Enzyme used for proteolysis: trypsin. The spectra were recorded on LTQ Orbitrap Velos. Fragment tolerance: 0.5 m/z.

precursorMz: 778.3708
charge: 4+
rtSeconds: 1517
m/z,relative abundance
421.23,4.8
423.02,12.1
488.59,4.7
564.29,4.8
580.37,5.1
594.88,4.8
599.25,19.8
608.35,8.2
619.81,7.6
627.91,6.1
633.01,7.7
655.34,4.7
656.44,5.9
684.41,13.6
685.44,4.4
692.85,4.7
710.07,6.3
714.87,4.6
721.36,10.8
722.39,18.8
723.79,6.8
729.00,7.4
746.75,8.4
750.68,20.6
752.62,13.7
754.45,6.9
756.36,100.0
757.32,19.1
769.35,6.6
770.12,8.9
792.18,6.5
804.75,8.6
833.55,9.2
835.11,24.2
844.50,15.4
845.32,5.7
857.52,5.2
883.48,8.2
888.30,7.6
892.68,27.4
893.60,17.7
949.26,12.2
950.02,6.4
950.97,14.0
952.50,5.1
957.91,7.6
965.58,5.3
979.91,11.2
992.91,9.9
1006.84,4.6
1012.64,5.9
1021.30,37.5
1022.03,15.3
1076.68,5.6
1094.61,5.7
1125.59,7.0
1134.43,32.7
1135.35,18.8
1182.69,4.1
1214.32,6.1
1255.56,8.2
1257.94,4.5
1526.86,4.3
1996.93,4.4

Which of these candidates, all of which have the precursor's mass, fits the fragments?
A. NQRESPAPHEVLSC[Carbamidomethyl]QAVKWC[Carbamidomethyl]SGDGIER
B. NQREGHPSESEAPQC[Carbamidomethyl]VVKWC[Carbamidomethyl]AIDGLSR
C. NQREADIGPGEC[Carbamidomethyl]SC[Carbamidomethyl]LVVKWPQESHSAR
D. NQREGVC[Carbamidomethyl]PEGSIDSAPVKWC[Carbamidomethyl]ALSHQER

D, which is NQREGVC[Carbamidomethyl]PEGSIDSAPVKWC[Carbamidomethyl]ALSHQER. b and y ions that find a matching peak: 6 for A, 7 for B, 7 for C and 21 for D.

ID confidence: 99%
Matched peaks: 1021.30 = y18^2, 1134.43 = y20^2, 892.68 = y15^2, 835.11 = y14^2, 844.50 = b7, 950.97 = y25-H2O^3, 684.41 = b6, 949.26 = y16^2, 423.02 = b7^2, 992.91 = y17^2, 883.48 = y15-H2O^2, 769.35 = y6, 845.32 = b7 isotope, 1076.68 = y19-H2O^2, 564.29 = b10^2, 685.44 = b6 isotope